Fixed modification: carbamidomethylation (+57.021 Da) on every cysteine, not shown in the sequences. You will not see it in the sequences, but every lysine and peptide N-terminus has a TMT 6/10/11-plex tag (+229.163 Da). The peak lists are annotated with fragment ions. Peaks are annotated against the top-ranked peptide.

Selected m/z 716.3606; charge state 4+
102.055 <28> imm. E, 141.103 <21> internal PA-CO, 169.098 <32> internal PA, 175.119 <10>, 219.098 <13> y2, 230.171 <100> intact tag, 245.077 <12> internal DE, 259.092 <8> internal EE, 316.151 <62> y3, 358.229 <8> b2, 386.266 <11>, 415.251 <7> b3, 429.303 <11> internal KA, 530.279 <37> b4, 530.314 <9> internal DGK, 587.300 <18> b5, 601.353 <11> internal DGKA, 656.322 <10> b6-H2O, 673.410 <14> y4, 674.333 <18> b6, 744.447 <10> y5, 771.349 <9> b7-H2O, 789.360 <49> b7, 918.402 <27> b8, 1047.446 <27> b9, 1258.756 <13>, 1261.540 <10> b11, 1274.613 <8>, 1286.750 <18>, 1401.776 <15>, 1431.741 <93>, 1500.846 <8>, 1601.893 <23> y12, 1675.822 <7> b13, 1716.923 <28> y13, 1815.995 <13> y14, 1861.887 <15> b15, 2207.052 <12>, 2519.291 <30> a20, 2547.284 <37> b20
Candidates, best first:
1. GAGDGSDEEVDGKADGAEAKPAE 99%
Mods: only the fixed ones
Calculated mass: 2861.4135 Da
Mass error: -0.1 ppm
Explained intensity: 79%
Protein: Myosin-9 (MYH9, P35579)
Organism: Homo sapiens
Residues the ladder does not order: G1-A2, G12-K13, A14-D15, G16-E18, A22-E23

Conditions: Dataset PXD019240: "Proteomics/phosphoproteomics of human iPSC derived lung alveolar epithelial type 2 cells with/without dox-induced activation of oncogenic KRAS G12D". Taxon: Homo sapiens. Sample details: strain: iPSC line with NKX2-1 GFP and SFTPC tdTomato reporters; material: iPSC-derived alveolar epithelial type 2 cells; genotype: doxycycline-inducible KRAS G12D in AAVS1; extract: whole proteome; tmt mix: doxycycline vs vehicle. The peptides result from digestion with trypsin. Measurements were performed with Q Exactive HF-X as the instrument. Multiply charged fragments may be listed at their singly charged m/z, since the data were charge-deconvoluted.